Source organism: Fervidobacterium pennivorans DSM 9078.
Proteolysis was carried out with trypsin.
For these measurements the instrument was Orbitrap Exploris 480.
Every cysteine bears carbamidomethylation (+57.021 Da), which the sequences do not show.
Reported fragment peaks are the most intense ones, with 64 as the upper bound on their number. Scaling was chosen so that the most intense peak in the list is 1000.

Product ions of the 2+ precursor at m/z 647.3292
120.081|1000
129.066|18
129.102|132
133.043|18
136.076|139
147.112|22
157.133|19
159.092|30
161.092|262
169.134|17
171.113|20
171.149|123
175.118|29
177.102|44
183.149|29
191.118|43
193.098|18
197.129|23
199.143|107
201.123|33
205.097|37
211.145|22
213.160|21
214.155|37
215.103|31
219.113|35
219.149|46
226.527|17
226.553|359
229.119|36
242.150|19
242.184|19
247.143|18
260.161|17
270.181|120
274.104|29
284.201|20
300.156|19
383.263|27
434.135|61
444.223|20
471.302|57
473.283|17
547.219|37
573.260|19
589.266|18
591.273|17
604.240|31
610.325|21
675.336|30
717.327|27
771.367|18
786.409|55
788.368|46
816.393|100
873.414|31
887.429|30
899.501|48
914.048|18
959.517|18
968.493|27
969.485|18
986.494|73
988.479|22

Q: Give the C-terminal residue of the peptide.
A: A, alanine.

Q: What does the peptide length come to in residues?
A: 13 amino acid residues.

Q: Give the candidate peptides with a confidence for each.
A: VVALCTGDLGFAA - 98%

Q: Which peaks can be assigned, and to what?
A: 161.092 y2 +AA | 199.143 b2 +VV | 270.181 b3 +A | 383.263 b4 +L | 816.393 b8 | 986.494 b10 +LG | 968.493 b10-H2O | 171.149 a2 | 242.184 a3 | 171.113 int. VA | 177.102 int. GF-CO | 191.118 int. FA-CO | 201.123 int. DL-CO | 205.097 int. GF | 219.113 int. FA | 229.119 int. DL | 274.104 int. TGD | 434.135 int. CTGD | 120.081 Imm-F | 133.043 Imm-C(cam)

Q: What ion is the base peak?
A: The identity of the m/z 120.081 peak is Imm-F: the immonium ion of phenylalanine.

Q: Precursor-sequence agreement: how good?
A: Using the theoretical m/z of 647.3290, one obtains an error of +0.3 ppm.

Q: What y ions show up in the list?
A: y2.

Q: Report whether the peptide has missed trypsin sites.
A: Count: 0.